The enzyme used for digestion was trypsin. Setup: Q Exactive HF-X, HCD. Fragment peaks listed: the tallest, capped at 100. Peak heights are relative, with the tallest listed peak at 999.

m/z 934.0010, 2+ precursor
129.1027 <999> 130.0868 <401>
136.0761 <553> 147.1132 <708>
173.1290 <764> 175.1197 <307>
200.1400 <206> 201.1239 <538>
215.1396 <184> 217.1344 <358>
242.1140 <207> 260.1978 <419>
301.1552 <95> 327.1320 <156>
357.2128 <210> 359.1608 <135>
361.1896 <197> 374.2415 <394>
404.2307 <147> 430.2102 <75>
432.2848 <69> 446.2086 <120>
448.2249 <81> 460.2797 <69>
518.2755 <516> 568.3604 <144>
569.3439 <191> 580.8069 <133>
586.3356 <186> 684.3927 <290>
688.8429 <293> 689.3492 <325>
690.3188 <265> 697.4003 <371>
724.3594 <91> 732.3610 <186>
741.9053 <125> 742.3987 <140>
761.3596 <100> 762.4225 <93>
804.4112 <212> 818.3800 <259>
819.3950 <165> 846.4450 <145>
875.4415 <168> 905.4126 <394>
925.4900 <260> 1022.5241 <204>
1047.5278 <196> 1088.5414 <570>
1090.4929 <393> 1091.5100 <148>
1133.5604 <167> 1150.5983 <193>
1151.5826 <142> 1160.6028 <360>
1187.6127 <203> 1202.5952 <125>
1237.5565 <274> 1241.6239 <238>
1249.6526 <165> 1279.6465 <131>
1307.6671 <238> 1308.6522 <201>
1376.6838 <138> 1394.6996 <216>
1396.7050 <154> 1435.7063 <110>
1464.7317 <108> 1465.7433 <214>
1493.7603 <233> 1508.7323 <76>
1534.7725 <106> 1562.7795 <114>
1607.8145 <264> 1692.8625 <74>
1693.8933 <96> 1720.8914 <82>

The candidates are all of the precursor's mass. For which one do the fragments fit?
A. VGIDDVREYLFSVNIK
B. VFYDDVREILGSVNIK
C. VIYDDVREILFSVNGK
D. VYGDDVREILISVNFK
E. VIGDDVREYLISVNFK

Answer: A
Totals of matched b and y ions: 14 for A, 9 for B, 2 for C, 5 for D and 7 for E.

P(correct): 0.99
Assigned peaks: 129.1027 = a2+; 130.0868 = y1-NH3+; 136.0761 = Y immonium; 147.1132 = y1+; 260.1978 = y2+; 357.2128 = y3-NH3+; 374.2415 = y3+; 580.8069 = b10++; 684.3927 = y11++; 688.8429 = b12-H2O++; 689.3492 = b12-NH3++; 741.9053 = y12++; 804.4112 = b14++; 925.4900 = precursor-NH3++; 1047.5278 = b9+; 1160.6028 = b10+; 1307.6671 = b11+; 1376.6838 = b12-H2O+; 1394.6996 = b12+; 1493.7603 = b13+; 1607.8145 = b14+; 1693.8933 = y14-NH3+; 1720.8914 = b15+